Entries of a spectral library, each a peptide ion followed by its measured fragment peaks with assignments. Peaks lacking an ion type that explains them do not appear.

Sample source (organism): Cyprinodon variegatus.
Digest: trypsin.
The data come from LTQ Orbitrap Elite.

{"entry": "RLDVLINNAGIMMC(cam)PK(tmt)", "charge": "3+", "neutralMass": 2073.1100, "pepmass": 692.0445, "masses": [104.053, 229.094, 230.171, 376.276, 385.220, 473.329, 484.286, 580.348, 597.372, 633.359, 682.464, 710.453, 764.399, 824.497, 1038.604, 1066.602], "heights": [19, 16, 47, 62, 18, 100, 11, 13, 54, 27, 12, 25, 27, 12, 15, 63], "label": ["Imm-M", "int NN", "whole tag", "y1", "b3", "y2", "b4", "b5-NH3", "b5", "y3", "a6", "b6", "y4", "b7", "a10", "b10"]}
Certainty: very strong, 99%

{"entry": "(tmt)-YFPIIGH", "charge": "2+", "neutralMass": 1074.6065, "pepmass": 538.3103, "masses": [120.081, 156.077, 183.149, 195.088, 211.144, 213.098, 230.170, 245.128, 326.183, 365.238, 393.233, 512.307, 540.302, 609.359, 637.354, 722.443, 750.441], "heights": [5, 58, 5, 11, 3, 38, 32, 3, 2, 18, 50, 14, 100, 3, 15, 13, 16], "label": ["Imm-F", "y1", "int PI-CO", "y2-H2O", "int PI", "y2", "whole tag", "int FP", "y3", "a1", "b1", "a2", "b2", "a3", "b3", "a4", "b4"]}
Certainty: very strong, 99%

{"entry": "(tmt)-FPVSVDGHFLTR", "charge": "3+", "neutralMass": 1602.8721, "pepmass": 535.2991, "masses": [110.071, 120.081, 167.093, 169.134, 175.119, 195.088, 197.129, 230.170, 233.165, 257.140, 259.140, 261.160, 276.167, 285.135, 310.115, 342.156, 349.244, 377.239, 389.251, 457.183, 474.292, 545.366, 573.360, 632.397, 642.381, 660.391, 673.377, 730.398, 845.425, 874.489, 931.512, 1031.526], "heights": [51, 8, 9, 10, 21, 12, 5, 39, 6, 4, 11, 4, 8, 5, 14, 9, 22, 100, 17, 6, 17, 12, 27, 5, 11, 28, 17, 26, 19, 10, 9, 9], "label": ["Imm-H", "Imm-F", "int GH-CO", "int PV-CO", "y1", "int GH", "int PV", "whole tag", "int FL-CO", "int HF-CO", "y2-NH3", "int FL", "y2", "int HF", "int DGH", "int GHF", "a1", "b1", "y3", "int DGHF", "b2", "a3", "b3", "a4", "b4-H2O", "b4", "y5", "y6", "y7", "b6", "b7", "y9"]}
Certainty: very strong, 99%

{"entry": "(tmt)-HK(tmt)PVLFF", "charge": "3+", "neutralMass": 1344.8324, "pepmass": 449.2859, "masses": [120.081, 166.086, 230.170, 313.155, 339.234, 367.229, 455.318, 696.491, 724.484, 821.539, 892.612, 920.607, 1005.696, 1033.692], "heights": [68, 12, 25, 3, 3, 17, 2, 21, 100, 14, 73, 47, 17, 8], "label": ["Imm-F", "y1", "whole tag", "y2", "a1", "b1", "int K(tmt)P", "a2", "b2", "b3", "a4", "b4", "a5", "b5"]}
Certainty: very strong, 99%

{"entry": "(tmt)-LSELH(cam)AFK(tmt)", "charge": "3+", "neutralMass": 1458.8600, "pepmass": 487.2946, "masses": [110.071, 230.170, 343.254, 376.276, 430.286, 523.344, 524.246, 531.334, 559.329, 594.381, 788.465, 838.496, 866.488, 901.545, 1012.576, 1084.596, 1459.860], "heights": [19, 65, 9, 23, 12, 19, 8, 10, 29, 17, 38, 29, 100, 33, 15, 8, 28], "label": ["Imm-H", "whole tag", "b1", "y1", "b2", "y2", "int SELH(cam)", "a3", "b3", "y3", "y4", "a5", "b5", "y5", "y6-H2O", "b7", "precursor"]}
Certainty: strong, 90%